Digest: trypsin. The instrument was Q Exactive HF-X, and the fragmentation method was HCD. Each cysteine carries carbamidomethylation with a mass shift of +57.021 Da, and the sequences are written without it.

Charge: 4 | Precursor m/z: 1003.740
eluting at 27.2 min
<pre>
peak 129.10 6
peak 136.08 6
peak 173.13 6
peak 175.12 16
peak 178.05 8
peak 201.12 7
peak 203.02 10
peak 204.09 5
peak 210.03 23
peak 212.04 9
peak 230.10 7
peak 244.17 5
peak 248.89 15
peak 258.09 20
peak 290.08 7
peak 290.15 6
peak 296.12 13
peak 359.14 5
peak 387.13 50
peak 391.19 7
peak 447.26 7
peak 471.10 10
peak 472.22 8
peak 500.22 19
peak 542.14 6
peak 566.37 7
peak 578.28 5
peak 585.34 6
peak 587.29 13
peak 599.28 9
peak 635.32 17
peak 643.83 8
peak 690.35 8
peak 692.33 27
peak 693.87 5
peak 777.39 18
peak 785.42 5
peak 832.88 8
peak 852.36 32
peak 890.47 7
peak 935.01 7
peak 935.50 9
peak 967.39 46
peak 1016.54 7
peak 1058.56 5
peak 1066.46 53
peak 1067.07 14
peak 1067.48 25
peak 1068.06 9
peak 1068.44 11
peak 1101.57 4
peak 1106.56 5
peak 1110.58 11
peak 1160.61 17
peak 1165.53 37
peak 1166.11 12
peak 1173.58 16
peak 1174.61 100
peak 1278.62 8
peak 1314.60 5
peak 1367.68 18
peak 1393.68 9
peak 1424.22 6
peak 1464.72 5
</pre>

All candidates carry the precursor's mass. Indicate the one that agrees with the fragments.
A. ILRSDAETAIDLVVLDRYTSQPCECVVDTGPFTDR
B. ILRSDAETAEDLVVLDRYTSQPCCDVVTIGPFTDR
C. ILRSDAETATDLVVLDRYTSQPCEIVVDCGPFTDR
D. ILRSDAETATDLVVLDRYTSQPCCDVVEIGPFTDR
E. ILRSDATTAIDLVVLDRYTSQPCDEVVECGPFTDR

Option C. Matched b and y fragment ions: 9 for A, 7 for B, 24 for C, 17 for D and 7 for E.

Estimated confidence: secure, 99%
Fragment ions: 175.12 [y1]; 290.15 [y2]; 391.19 [y3]; 635.32 [y5]; 692.33 [y6]; 852.36 [y7]; 967.39 [y8]; 1066.46 [y9]; 1165.53 [y10]; 1278.62 [y11]; 832.88 [y14^2]; 585.34 [b5]; 785.42 [b7]; 1058.56 [b10]; 1173.58 [b11]; 587.29 [b11^2]; 643.83 [b12^2]; 935.01 [b17^2]; 1016.54 [b18^2]; 1067.07 [b19^2]; 1110.58 [b20^2]; 1174.61 [b21^2]; 1367.68 [b24^2]; 1424.22 [b25^2]; 578.28 [b11-H2O^2]; 1101.57 [b20-H2O^2]; 1166.11 [b21-NH3^2]; 1464.72 [b26-H2O^2]; 230.10 [PC-CO internal]; 258.09 [PC internal]; 387.13 [PCE internal]; 500.22 [PCEI internal]; 599.28 [PCEIV internal]; 136.08 [immonium Y]; 935.50 [b17^2 13C]